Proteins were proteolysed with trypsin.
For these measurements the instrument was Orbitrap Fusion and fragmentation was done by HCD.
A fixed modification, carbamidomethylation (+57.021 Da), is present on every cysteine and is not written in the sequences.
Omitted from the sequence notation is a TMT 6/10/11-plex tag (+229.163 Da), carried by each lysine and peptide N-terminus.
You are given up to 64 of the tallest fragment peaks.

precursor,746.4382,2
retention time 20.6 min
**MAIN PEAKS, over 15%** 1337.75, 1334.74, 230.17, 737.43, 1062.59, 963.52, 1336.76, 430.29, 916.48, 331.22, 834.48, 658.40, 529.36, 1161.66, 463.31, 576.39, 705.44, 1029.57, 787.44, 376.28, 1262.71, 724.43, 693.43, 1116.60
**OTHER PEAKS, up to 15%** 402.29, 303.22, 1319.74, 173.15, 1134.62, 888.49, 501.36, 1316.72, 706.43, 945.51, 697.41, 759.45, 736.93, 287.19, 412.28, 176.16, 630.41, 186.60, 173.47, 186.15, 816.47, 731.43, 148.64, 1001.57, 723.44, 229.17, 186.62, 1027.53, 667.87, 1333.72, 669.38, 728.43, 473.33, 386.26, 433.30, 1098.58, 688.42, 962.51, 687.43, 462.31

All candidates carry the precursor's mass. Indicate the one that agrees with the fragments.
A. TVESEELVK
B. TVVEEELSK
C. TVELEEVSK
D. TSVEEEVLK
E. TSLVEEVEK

B
b and y ions matched to peaks: 6 for A, 16 for B, 8 for C, 4 for D and 7 for E.

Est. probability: 0.99
Fragment ions: 376.28 [y1], 463.31 [y2], 576.39 [y3], 705.44 [y4], 834.48 [y5], 963.52 [y6], 1062.59 [y7], 1161.66 [y8], 331.22 [b1], 430.29 [b2], 529.36 [b3], 658.40 [b4], 787.44 [b5], 916.48 [b6], 1029.57 [b7], 1116.60 [b8], 687.43 [y4-H2O], 816.47 [y5-H2O], 945.51 [y6-H2O], 412.28 [b2-H2O], 1098.58 [b8-H2O], 303.22 [a1], 402.29 [a2], 501.36 [a3], 630.41 [a4], 759.45 [a5], 888.49 [a6], 1001.57 [a7], 737.43 [prec-H2O++], 230.17 [tag ion]